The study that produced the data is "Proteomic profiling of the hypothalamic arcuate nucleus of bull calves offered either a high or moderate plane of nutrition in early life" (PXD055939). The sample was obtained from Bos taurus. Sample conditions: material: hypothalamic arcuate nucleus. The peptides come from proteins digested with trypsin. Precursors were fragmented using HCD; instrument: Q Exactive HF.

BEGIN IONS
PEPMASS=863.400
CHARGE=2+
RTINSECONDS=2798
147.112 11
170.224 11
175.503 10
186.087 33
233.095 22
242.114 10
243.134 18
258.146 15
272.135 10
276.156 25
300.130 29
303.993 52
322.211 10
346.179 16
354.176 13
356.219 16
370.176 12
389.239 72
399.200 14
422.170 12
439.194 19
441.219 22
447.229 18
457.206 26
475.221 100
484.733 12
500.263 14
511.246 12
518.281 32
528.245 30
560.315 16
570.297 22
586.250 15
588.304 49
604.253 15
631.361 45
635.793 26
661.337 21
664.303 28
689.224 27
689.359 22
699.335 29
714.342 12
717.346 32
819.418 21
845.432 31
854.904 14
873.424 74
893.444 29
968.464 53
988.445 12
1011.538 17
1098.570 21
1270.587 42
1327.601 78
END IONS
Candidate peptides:
#1 NANVGPGGADPDAGWATR [fairly high]
Bonds covered: 7 of 17; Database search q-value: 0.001; From protein: Actin binding LIM protein family member 2 (ABLIM2, F1N6Q2); Protein positions: 601-618; Taxon: Bos taurus; Measured neutral mass: 1724.785 Da; Stretches of unproven order: N1-A2, P6-A9, P11-D12, A13-R18
Peaks accounted for:
ion	m/z
b2	186.087
a3	272.135
b3	300.130
b4	399.200
b5-NH3	439.194
y13^2	635.793
y6	661.337
y14^2	664.303
y8	873.424
y9	988.445
y13	1270.587
y14	1327.601